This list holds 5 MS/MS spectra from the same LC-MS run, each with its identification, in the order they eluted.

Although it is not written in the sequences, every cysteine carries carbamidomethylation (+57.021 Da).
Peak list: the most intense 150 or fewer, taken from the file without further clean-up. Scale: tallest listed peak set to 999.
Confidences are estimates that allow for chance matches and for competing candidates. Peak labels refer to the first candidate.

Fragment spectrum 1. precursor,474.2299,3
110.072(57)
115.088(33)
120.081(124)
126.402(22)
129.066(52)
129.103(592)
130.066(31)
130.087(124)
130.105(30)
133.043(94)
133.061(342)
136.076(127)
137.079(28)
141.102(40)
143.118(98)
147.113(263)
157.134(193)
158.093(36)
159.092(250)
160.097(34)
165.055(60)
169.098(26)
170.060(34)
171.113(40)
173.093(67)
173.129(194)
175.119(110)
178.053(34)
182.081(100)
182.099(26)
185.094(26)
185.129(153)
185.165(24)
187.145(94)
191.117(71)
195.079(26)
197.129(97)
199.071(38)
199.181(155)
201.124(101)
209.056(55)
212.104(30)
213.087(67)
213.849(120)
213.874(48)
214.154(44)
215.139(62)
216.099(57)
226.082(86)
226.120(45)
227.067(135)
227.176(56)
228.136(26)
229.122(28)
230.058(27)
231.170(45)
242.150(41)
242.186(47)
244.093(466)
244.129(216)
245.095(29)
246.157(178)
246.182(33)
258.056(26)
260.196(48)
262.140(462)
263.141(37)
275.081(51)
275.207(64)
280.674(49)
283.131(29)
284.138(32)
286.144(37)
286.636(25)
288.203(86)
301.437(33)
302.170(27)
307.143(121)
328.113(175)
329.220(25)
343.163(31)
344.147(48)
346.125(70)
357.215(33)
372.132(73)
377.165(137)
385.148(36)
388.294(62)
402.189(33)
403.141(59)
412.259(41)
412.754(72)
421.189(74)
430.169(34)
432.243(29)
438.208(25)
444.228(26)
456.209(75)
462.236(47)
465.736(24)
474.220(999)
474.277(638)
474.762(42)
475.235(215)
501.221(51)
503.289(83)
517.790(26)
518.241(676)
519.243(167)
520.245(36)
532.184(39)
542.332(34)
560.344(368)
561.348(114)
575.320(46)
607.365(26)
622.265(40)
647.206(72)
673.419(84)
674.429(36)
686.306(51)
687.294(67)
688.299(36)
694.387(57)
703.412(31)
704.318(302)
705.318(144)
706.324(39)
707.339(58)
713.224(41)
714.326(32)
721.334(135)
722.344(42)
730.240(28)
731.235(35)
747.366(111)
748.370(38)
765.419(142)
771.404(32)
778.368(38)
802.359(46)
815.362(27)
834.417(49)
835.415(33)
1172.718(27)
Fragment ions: 147.113 (y1) | 275.207 (y2) | 388.294 (y3) | 560.344 (y5) | 280.674 (y5²⁺) | 673.419 (y6) | 275.081 (b2) | 403.141 (b3) | 532.184 (b4) | 647.206 (b5) | 129.103 (y1-H2O) | 130.087 (y1-NH3) | 542.332 (y5-H2O) | 258.056 (b2-NH3) | 730.240 (b6-H2O) | 731.235 (b6-NH3) | 133.043 (a1) | 130.105 (y1-H2O M+1) | 561.348 (y5 M+1) | 674.429 (y6 M+1)
Interpretation: CNQEDTIGDLKK, 0.90
Monoisotopic mass: 1419.6664 Da
Bonds covered: 9 of 11
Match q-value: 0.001
Neutral mass: 1419.668 Da

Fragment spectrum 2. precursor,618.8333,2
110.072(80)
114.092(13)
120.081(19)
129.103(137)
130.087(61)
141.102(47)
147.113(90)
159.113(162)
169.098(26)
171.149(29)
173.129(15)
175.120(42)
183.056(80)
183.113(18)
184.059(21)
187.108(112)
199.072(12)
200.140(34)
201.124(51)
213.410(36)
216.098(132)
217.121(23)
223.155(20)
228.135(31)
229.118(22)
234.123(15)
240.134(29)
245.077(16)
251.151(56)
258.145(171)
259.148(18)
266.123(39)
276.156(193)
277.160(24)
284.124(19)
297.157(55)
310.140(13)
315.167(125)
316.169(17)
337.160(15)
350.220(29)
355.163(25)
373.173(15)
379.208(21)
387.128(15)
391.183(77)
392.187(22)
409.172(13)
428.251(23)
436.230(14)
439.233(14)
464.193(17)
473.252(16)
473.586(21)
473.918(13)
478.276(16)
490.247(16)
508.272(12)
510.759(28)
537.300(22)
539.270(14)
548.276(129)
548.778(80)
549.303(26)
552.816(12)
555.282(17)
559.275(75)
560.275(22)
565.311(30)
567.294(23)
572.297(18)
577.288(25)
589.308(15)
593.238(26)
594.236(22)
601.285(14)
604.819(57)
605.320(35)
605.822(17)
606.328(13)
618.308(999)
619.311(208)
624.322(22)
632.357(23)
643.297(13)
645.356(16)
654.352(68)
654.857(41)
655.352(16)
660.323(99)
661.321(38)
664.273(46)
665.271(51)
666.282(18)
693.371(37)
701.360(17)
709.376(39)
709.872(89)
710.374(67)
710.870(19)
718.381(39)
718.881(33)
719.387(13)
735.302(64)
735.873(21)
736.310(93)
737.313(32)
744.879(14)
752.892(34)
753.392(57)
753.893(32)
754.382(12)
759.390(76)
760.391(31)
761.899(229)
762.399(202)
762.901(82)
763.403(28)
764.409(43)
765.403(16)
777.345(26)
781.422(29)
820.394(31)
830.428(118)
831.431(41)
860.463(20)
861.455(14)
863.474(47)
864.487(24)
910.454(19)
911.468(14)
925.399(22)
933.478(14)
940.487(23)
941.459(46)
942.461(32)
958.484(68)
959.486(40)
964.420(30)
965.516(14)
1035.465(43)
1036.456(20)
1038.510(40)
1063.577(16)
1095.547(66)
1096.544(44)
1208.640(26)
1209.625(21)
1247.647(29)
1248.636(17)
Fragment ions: 175.120 (y1) | 439.233 (y3) | 567.294 (y4) | 781.422 (y6) | 910.454 (y7) | 1038.510 (y8) | 764.409 (y6-NH3) | 510.759 (y8-H2O²⁺) | 171.149 (a2)
Interpretation: VVQETIQYTR, 0.90
Monoisotopic mass: 1235.6510 Da
Bonds covered: 6 of 9
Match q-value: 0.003
Neutral mass: 1235.652 Da

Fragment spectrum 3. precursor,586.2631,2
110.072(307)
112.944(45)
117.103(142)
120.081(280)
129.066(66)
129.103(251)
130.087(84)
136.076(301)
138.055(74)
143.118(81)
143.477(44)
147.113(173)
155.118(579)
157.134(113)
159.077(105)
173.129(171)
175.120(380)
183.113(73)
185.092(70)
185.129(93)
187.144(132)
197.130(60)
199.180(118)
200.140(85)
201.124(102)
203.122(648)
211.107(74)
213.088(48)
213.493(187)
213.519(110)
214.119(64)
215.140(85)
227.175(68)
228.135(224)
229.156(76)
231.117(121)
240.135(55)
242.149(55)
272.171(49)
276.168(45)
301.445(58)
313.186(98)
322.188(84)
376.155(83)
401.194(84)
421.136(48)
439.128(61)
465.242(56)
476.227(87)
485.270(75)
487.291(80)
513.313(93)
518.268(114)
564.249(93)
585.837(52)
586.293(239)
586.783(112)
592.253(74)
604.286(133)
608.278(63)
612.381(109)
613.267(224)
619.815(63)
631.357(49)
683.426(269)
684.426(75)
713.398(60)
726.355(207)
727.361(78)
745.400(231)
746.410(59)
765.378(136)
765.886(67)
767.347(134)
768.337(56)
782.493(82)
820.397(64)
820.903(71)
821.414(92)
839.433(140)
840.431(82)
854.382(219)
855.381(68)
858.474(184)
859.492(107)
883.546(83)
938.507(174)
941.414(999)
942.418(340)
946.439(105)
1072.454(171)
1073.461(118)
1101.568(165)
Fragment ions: 175.120 (y1) | 476.227 (y3) | 604.286 (y4) | 767.347 (y5) | 854.382 (y6) | 941.414 (y7) | 1072.454 (y8) | 231.117 (b2) | 203.122 (a2) | 136.076 (Y immonium) | 855.381 (y6 M+1) | 942.418 (y7 M+1) | 1073.461 (y8 M+1)
Interpretation: VMSSYQWDR, 0.99
Monoisotopic mass: 1170.5128 Da
Bonds covered: 7 of 8
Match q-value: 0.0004
Neutral mass: 1170.512 Da
Apparently also in the isolation window: VQAGYHYVILGEHDR, 3+, precursor 586.30. Ions: 228.135 (b2) | 613.267 (y5) | 726.355 (y6) | 938.507 (y8) | 1101.568 (y9)

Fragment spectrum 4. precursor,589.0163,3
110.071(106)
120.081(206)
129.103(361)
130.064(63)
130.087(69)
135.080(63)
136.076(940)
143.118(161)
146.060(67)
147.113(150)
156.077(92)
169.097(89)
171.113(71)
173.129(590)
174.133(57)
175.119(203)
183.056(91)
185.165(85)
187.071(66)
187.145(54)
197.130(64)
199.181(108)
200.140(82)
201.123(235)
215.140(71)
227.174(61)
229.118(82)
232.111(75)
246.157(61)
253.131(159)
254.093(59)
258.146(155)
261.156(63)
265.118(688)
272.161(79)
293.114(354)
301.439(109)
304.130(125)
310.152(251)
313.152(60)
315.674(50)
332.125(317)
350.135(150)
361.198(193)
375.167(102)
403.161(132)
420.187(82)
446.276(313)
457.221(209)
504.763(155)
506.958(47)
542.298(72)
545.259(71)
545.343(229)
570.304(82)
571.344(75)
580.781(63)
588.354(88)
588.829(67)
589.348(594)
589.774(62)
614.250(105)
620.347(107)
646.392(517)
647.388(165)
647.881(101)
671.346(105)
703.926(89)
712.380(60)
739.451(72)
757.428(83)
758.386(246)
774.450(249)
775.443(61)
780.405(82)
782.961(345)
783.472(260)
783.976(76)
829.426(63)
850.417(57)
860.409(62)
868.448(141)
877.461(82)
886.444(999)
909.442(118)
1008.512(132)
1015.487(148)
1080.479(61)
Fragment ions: 147.113 (y1) | 261.156 (y3) | 703.926 (y14²⁺) | 739.451 (y15²⁺) | 782.961 (y16²⁺) | 201.123 (b2) | 129.103 (y1-H2O) | 130.087 (y1-NH3) | 774.450 (y16-NH3²⁺) | 173.129 (a2) | 110.071 (H immonium) | 174.133 (a2 M+1)
Interpretation: SISALIIAKGVKDAHGGK, 0.90
Monoisotopic mass: 1764.0258 Da
Bonds covered: 5 of 17
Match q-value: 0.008
Neutral mass: 1764.027 Da

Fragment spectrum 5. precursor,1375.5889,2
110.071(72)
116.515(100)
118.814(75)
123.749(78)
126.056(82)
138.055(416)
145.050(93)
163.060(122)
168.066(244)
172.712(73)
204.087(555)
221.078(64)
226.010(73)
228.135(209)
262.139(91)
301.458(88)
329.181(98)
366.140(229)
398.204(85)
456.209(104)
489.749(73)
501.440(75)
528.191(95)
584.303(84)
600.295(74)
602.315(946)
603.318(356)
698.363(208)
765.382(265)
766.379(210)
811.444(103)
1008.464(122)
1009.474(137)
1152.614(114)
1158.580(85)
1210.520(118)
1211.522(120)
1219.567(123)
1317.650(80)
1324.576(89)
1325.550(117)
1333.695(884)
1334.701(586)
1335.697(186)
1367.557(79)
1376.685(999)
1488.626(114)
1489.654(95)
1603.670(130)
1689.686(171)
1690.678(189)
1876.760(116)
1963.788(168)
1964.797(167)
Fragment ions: 262.139 (y2) | 602.315 (y6) | 765.382 (y7) | 1008.464 (y10) | 1210.520 (y12) | 1324.576 (y13) | 1689.686 (y16) | 1211.522 (y23²⁺) | 228.135 (b2) | 329.181 (b3) | 584.303 (y6-H2O) | 398.204 (b4-H2O) | 456.209 (internal PGSVD) | 603.318 (y6 M+1) | 766.379 (y7 M+1) | 1009.474 (y10 M+1) | 1690.678 (y16 M+1)
Interpretation: VQTSSDGLSWSDYNSDGGEYPGSVDK, 0.90
Monoisotopic mass: 2749.1627 Da
Bonds covered: 9 of 25
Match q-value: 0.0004
Neutral mass: 2749.163 Da

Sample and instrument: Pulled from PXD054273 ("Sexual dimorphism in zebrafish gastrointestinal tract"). The biological source of the sample is Danio rerio. Sample conditions: material: gastrointestinal tract. Digestion protease: trypsin. Precursors were fragmented using HCD; instrument: Q Exactive HF.